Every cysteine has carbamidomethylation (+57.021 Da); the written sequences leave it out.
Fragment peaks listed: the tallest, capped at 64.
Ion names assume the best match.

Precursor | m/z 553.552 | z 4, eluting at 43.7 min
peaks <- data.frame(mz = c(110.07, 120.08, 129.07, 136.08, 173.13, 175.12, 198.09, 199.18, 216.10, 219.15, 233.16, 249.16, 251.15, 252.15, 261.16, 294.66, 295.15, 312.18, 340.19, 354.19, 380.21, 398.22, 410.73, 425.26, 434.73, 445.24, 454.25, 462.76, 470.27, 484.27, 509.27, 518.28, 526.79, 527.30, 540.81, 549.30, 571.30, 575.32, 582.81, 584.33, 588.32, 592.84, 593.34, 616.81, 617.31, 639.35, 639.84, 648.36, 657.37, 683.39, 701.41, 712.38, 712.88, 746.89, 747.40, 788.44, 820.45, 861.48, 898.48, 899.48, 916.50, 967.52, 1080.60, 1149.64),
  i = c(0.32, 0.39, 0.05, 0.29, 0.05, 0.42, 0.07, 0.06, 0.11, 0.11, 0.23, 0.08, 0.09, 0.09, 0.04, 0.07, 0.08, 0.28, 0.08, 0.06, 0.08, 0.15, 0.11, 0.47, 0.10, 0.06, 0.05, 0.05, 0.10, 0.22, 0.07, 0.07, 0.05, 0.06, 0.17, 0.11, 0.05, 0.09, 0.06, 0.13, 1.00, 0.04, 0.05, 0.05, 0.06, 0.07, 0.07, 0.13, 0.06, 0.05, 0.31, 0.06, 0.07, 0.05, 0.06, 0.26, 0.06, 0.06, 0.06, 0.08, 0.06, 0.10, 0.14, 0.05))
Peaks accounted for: 110.07 immonium H, 120.08 immonium F, 136.08 immonium Y, 175.12 y1, 198.09 internal SQ-H2O, 216.10 internal SQ, 233.16 a2, 251.15 internal LH, 261.16 b2, 294.66 y4^2, 295.15 y2-NH3, 312.18 y2, 380.21 b3-H2O, 398.22 b3, 425.26 y3, 434.73 b6^2, 454.25 y14^4, 484.27 b7^2, 540.81 b8^2, 571.30 y4-NH3, 575.32 b9-H2O^2, 584.33 b9^2, 588.32 y4, 639.35 b10-H2O^2, 639.84 b10-NH3^2, 648.36 b10^2, 701.41 y5, 712.38 b11^2, 712.88 b11^2 iso1, 746.89 b12-H2O^2, 747.40 b12-H2O^2 iso1, 788.44 y6, 898.48 y7-H2O, 916.50 y7, 967.52 b7, 1080.60 b8, 1149.64 b9-H2O
Possible sequences: {"FLHWRQVLSQQSLYLHR": "99%"}
Modified residues: none; Matched intensity: 78%; Neutral mass: 2210.179 Da; Order not shown by the fragments: F1-L2, W4-Q6

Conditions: Species sampled: Homo sapiens. Proteins were cut into peptides with trypsin. Peptides were fragmented with HCD.